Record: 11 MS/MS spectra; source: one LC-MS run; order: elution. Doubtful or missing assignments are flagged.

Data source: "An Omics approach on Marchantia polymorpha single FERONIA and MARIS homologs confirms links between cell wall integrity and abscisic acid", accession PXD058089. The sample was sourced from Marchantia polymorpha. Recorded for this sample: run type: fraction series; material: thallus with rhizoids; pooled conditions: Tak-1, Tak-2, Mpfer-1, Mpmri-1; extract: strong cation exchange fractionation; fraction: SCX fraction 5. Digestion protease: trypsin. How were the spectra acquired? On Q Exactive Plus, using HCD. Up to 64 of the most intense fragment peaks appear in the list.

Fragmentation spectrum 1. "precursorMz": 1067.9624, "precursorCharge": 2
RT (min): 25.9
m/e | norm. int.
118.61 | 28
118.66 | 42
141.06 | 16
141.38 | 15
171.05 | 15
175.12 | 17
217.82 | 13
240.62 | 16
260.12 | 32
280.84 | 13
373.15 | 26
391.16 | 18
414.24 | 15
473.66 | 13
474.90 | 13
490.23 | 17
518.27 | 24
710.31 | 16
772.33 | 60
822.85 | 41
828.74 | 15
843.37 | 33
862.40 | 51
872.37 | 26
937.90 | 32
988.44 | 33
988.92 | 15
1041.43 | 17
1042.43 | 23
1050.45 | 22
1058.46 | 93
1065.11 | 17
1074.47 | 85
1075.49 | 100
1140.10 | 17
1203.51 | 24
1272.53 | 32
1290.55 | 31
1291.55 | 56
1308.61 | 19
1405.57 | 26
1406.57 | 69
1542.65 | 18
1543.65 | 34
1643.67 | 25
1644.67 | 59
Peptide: SATMVTHDSEPDQSEQSQR via the M+2 peak
ID confidence: very strong
Mods: none
Intensity explained: 59%
Protein match: Uncharacterized protein (AXG93_163s1270, A0A176VCA7)
Marked peaks: 175.12 y1 | 518.27 y4 | 862.40 y7 | 1074.47 y9 | 1203.51 y10 | 1290.55 y11 | 1405.57 y12 | 1542.65 y13 | 1643.67 y14 | 260.12 b3 | 391.16 b4 | 490.23 b5 | 843.37 b8 | 872.37 b16^2 | 1272.53 y11-H2O | 373.15 b4-H2O | 1041.43 b10-H2O | 1058.46 precursor-NH3^2 | 1042.43 b10-H2O isotope | 1291.55 y11 isotope | 1406.57 y12 isotope | 1543.65 y13 isotope | 1644.67 y14 isotope

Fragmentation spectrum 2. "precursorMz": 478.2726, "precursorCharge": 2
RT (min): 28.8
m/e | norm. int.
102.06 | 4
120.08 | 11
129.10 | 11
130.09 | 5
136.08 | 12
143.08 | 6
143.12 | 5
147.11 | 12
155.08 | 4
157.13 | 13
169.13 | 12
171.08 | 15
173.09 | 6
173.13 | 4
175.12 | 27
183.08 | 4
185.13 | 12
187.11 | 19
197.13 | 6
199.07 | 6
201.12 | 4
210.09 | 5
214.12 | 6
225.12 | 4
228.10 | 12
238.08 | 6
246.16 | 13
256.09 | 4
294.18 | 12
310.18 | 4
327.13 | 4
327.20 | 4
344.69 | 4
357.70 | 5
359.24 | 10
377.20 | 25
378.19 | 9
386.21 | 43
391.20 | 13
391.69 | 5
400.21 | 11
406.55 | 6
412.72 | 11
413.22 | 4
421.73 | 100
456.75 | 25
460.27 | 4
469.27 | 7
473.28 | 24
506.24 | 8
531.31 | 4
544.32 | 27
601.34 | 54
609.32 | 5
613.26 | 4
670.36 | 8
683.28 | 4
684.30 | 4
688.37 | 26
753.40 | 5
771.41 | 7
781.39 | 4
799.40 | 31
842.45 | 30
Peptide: LAT[Dehydrated]SGANLAR
ID confidence: strong
Mods: dehydration on T3
Intensity explained: 61%
Protein match: Photosystem I reaction center subunit N, chloroplastic (AXG93_2779s1190, A0A176W4N1)
Marked peaks: 175.12 y1 | 246.16 y2 | 359.24 y3 | 473.28 y4 | 544.32 y5 | 601.34 y6 | 688.37 y7 | 344.69 y7^2 | 771.41 y8 | 386.21 y8^2 | 842.45 y9 | 421.73 y9^2 | 185.13 b2 | 670.36 y7-H2O | 753.40 y8-H2O | 377.20 y8-H2O^2 | 412.72 y9-H2O^2 | 413.22 y9-NH3^2 | 157.13 a2 | 469.27 precursor-H2O^2 | 143.08 int T[Dehydrated]S-CO | 155.08 int AT[Dehydrated] | 171.08 int T[Dehydrated]S | 210.09 int T[Dehydrated]SG-H2O | 228.10 int T[Dehydrated]SG

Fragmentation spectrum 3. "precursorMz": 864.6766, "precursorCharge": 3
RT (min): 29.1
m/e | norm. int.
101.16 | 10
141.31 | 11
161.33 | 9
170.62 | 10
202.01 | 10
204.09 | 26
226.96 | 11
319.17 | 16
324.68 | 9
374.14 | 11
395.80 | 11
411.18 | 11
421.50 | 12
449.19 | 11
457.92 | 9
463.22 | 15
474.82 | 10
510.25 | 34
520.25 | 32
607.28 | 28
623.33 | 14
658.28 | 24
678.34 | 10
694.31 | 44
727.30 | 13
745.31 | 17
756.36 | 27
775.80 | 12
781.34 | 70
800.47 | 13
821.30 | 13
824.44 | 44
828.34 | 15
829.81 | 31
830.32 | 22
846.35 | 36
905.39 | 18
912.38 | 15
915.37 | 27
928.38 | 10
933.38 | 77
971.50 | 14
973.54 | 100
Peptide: REDGAESTSPM[Oxidation]EEDEMSSSGGSGSR via the M+1 peak
ID confidence: strong
Runners-up: REDGAESTSPMEEDEM[Oxidation]SSSGGSGSR via the M+1 peak, very weak
Positional isomers that this scan does not fully resolve.
Mods: oxidation on M11
Intensity explained: 53%
Marked peaks for the leading candidate: 319.17 y3 | 463.22 y5 | 520.25 y6 | 607.28 y7 | 694.31 y8 | 781.34 y9 | 912.38 y10 | 829.81 y16^2 | 658.28 b6 | 745.31 b7 | 846.35 b8 | 933.38 b9 | 775.80 b14^2 | 821.30 y16-NH3^2 | 727.30 b7-H2O | 828.34 b8-H2O | 915.37 b9-H2O | 905.39 a9 | 374.14 int PM[Oxidation]E

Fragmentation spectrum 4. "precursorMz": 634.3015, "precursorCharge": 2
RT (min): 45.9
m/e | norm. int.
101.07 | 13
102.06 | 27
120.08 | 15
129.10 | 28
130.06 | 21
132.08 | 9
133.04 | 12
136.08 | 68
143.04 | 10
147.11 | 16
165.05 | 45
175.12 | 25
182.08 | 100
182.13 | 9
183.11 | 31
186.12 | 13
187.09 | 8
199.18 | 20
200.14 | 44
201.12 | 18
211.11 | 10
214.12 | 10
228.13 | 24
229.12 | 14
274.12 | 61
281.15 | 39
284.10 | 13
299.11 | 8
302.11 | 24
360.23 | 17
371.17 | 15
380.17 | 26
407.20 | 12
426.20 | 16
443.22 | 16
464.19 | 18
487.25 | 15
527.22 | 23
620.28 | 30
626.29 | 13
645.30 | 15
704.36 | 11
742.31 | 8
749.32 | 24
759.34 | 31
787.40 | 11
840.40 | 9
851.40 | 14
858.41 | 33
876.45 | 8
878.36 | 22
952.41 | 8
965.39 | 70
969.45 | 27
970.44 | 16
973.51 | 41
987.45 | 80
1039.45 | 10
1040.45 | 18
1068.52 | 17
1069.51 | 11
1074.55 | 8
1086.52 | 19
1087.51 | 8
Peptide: KGEQW[Oxidation]NVEVY
ID confidence: strong
Mods: oxidation on W5
Intensity explained: 38%
Protein match: Ferredoxin--NADP reductase, chloroplastic (AXG93_3612s1120, A0A176WBD1)
Marked peaks: 182.08 y1 | 281.15 y2 | 186.12 b2 | 443.22 b4 | 645.30 b5 | 759.34 b6 | 380.17 b6^2 | 858.41 b7 | 987.45 b8 | 1086.52 b9 | 426.20 b4-NH3 | 742.31 b6-NH3 | 371.17 b6-H2O^2 | 840.40 b7-H2O | 969.45 b8-H2O | 101.07 immonium Q | 102.06 immonium E | 136.08 immonium Y

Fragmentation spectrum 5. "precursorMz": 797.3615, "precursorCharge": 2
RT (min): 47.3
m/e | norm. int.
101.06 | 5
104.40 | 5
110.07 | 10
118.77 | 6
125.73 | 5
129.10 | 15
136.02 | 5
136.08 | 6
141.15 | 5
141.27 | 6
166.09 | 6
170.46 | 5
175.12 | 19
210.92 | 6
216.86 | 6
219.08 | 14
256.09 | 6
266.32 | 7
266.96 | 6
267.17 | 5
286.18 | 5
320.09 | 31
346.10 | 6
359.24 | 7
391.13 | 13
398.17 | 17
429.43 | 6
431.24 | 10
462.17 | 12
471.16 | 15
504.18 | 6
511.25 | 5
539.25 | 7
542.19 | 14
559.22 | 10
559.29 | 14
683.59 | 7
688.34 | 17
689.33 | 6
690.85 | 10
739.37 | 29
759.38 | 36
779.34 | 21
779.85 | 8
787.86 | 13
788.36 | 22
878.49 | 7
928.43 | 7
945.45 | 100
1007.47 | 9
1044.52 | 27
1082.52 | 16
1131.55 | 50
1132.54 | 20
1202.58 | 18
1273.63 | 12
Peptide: GDM[Oxidation]AASVWAEQQQR via the M+1 peak
ID confidence: very strong
Mods: oxidation on M3
Intensity explained: 58%
Marked peaks: 175.12 y1 | 431.24 y3 | 559.29 y4 | 688.34 y5 | 759.38 y6 | 945.45 y7 | 1044.52 y8 | 1131.55 y9 | 1202.58 y10 | 1273.63 y11 | 320.09 b3 | 391.13 b4 | 462.17 b5 | 928.43 y7-NH3 | 256.09 b3-CH4SO | 398.17 b5-CH4SO | 787.86 precursor-H2O^2 | 788.36 precursor-NH3^2 | 219.08 int M[Oxidation]A

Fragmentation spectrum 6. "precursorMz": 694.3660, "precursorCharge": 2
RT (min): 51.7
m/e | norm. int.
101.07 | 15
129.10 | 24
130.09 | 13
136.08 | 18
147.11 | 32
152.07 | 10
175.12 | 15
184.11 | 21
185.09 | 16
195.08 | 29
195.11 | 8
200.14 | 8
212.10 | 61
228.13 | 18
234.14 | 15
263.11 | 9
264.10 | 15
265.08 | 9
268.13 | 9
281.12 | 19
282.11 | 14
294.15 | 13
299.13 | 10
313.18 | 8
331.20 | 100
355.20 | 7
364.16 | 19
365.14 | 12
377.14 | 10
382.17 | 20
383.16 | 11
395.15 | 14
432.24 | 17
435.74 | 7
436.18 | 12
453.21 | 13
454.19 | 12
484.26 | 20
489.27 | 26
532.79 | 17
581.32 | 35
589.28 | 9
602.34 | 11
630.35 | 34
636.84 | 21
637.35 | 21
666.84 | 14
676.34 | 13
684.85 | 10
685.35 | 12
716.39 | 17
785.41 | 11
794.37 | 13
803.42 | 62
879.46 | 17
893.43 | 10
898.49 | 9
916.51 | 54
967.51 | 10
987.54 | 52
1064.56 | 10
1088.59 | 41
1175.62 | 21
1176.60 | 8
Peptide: NPSTALSNLGTPSK via the M+1 peak
ID confidence: very strong
Mods: none
Intensity explained: 66%
Marked peaks: 147.11 y1 | 234.14 y2 | 331.20 y3 | 432.24 y4 | 489.27 y5 | 602.34 y6 | 716.39 y7 | 803.42 y8 | 916.51 y9 | 987.54 y10 | 1088.59 y11 | 1175.62 y12 | 636.84 y13^2 | 212.10 b2 | 299.13 b3 | 129.10 y1-H2O | 130.09 y1-NH3 | 313.18 y3-H2O | 785.41 y8-H2O | 195.08 b2-NH3 | 281.12 b3-H2O | 282.11 b3-NH3 | 382.17 b4-H2O | 383.16 b4-NH3 | 453.21 b5-H2O | 454.19 b5-NH3 | 184.11 a2 | 684.85 precursor-H2O^2 | 685.35 precursor-NH3^2 | 185.09 int PS | 200.14 int NL-CO | 228.13 int NL | 637.35 y13^2 isotope

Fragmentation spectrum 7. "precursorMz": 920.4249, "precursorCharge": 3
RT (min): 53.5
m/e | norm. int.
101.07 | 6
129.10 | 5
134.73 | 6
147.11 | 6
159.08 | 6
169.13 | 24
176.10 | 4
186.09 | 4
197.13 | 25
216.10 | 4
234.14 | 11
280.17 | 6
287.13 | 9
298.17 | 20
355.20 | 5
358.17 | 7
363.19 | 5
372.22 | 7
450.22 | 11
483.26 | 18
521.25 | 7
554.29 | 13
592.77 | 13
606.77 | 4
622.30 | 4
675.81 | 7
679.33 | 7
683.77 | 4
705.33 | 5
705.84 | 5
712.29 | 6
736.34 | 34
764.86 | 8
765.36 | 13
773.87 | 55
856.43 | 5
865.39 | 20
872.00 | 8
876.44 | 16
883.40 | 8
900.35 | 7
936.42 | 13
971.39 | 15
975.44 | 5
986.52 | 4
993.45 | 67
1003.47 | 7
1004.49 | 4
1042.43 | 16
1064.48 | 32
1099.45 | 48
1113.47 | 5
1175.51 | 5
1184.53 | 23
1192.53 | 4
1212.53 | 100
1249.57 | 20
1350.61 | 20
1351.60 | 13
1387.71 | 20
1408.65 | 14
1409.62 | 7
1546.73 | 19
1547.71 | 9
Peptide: VDGSSEHGMAAGIPVTGQAGAEGGTASESK via the M+1 peak
ID confidence: very strong
Mods: none
Intensity explained: 84%
Marked peaks: 147.11 y1 | 234.14 y2 | 363.19 y3 | 450.22 y4 | 521.25 y5 | 622.30 y6 | 679.33 y7 | 736.34 y8 | 865.39 y9 | 936.42 y10 | 993.45 y11 | 1064.48 y12 | 1192.53 y13 | 1249.57 y14 | 1350.61 y15 | 675.81 y15^2 | 1546.73 y17 | 773.87 y17^2 | 712.29 b7 | 900.35 b9 | 971.39 b10 | 1042.43 b11 | 1099.45 b12 | 1212.53 b13 | 606.77 b13^2 | 1408.65 b15 | 883.40 b19^2 | 129.10 y1-H2O | 975.44 y11-H2O | 1175.51 y13-NH3 | 764.86 y17-H2O^2 | 765.36 y17-NH3^2 | 1184.53 a13 | 159.08 int TG | 169.13 int PV-CO | 186.09 int GQ | 197.13 int PV | 216.10 int GGT | 280.17 int PVT-H2O | 287.13 int TGQ | 298.17 int PVT | 355.20 int PVTG | 358.17 int TGQA | 483.26 int PVTGQ | 554.29 int PVTGQA | 101.07 immonium Q

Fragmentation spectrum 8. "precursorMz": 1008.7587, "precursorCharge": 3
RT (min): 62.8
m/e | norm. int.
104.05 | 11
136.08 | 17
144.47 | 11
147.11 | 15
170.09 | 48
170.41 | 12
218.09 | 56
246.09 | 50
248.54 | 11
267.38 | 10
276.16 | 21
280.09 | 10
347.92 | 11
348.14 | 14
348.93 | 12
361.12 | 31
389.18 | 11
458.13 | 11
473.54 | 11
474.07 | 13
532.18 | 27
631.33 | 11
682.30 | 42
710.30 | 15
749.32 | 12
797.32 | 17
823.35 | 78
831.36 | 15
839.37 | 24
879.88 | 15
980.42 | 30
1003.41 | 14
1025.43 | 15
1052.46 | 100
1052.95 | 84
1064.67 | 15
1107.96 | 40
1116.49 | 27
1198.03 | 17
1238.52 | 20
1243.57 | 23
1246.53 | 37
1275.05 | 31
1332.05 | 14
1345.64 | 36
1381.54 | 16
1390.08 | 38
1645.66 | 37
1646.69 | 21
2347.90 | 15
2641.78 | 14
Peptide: NMDNGPYQSGGGSLPEHEQDLDGGYEEK via the M+1 peak
ID confidence: very strong
Mods: none
Intensity explained: 55%
Marked peaks: 147.11 y1 | 276.16 y2 | 682.30 y6 | 797.32 y7 | 1025.43 y9 | 710.30 y12^2 | 823.35 y14^2 | 980.42 y18^2 | 1052.46 y20^2 | 1116.49 y21^2 | 1198.03 y22^2 | 1246.53 y23^2 | 1275.05 y24^2 | 1332.05 y25^2 | 246.09 b2 | 361.12 b3 | 532.18 b5 | 1107.96 y21-NH3^2 | 458.13 b4-NH3 | 218.09 a2 | 104.05 immonium M | 136.08 immonium Y

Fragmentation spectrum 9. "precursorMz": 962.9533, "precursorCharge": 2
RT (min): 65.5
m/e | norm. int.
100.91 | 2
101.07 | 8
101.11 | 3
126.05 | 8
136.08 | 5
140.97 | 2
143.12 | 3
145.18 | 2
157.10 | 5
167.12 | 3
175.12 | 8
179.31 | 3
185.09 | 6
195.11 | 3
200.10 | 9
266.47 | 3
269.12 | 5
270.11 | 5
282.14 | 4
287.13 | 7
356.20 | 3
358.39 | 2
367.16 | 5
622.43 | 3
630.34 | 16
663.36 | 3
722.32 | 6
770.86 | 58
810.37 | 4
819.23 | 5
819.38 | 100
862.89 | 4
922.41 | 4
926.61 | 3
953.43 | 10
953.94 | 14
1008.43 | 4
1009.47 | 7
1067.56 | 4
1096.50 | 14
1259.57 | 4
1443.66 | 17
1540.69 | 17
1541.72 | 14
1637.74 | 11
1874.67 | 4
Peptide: QASPPPSYSSYEPMQVR via the M+1 peak
ID confidence: very strong
Mods: none
Intensity explained: 83%
Protein match: UBA domain-containing protein (Mp_5g12800, A0AAF6BHQ9)
Marked peaks: 175.12 y1 | 630.34 y5 | 1009.47 y8 | 1096.50 y9 | 1259.57 y10 | 1443.66 y12 | 722.32 y12^2 | 1540.69 y13 | 770.86 y13^2 | 1637.74 y14 | 819.38 y14^2 | 862.89 y15^2 | 200.10 b2 | 287.13 b3 | 269.12 b3-H2O | 270.11 b3-NH3 | 367.16 b4-NH3 | 810.37 b8-H2O | 101.07 a1 | 953.43 precursor-H2O^2 | 953.94 precursor-NH3^2 | 157.10 int SP-CO | 167.12 int PP-CO | 185.09 int SP | 195.11 int PP | 282.14 int SPP | 136.08 immonium Y

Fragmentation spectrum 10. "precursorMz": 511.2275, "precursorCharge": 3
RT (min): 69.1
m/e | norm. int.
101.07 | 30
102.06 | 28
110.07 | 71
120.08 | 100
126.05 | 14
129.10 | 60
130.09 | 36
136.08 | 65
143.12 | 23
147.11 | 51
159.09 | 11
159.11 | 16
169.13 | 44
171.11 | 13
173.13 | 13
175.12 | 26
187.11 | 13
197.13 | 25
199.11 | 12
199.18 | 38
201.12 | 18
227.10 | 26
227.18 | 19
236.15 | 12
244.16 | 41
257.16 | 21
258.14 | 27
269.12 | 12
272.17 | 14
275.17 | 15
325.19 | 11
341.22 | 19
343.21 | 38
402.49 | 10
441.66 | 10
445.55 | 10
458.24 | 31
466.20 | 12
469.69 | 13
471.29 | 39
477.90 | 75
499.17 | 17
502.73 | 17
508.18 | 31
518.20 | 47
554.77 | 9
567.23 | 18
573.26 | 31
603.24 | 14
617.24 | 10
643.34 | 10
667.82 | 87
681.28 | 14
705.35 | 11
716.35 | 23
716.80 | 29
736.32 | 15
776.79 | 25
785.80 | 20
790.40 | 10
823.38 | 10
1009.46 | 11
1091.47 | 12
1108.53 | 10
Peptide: no peptide assigned

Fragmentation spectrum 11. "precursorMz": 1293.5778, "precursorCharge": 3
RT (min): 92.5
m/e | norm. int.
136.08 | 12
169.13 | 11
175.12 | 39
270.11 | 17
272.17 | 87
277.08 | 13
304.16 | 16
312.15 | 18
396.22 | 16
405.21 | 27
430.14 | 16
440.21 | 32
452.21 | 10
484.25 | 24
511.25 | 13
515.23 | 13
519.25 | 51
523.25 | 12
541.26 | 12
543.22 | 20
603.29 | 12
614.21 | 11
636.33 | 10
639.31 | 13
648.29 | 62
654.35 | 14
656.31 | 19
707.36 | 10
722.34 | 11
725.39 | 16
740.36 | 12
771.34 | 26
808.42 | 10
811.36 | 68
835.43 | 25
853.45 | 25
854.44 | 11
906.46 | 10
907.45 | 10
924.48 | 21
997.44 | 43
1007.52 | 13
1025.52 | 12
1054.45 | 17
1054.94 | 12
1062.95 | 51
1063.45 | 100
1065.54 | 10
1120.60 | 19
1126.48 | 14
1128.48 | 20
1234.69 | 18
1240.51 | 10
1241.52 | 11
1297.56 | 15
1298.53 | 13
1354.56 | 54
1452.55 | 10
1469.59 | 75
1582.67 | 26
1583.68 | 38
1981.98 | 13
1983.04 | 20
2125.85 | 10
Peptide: AGAPVDQTIATLSSYM[Oxidation]EPGDC[Carbamidomethyl]IIDGGNEWYENTER via the M+3 peak
ID confidence: very strong
Mods: oxidation on M16 and carbamidomethylation on C21
Intensity explained: 70%
Protein match: 6-phosphogluconate dehydrogenase, decarboxylating (Mp_6g16320, A0AAF6BSN3)
Marked peaks: 175.12 y1 | 304.16 y2 | 405.21 y3 | 519.25 y4 | 648.29 y5 | 811.36 y6 | 997.44 y7 | 1126.48 y8 | 1240.51 y9 | 1354.56 y11 | 1469.59 y12 | 1582.67 y13 | 1062.95 y18^2 | 396.22 b5 | 511.25 b6 | 639.31 b7 | 740.36 b8 | 853.45 b9 | 924.48 b10 | 1025.52 b11 | 1452.55 y12-NH3 | 722.34 b8-H2O | 835.43 b9-H2O | 906.46 b10-H2O | 907.45 b10-NH3 | 1007.52 b11-H2O | 1120.60 b12-H2O | 270.11 int PGD | 277.08 int M[Oxidation]E | 312.15 int PVD | 430.14 int PGDC[Carbamidomethyl] | 440.21 int PVDQ | 543.22 int PGDC[Carbamidomethyl]I | 656.31 int PGDC[Carbamidomethyl]II | 136.08 immonium Y | 1063.45 y18^2 isotope | 1241.52 y9 isotope | 1583.68 y13 isotope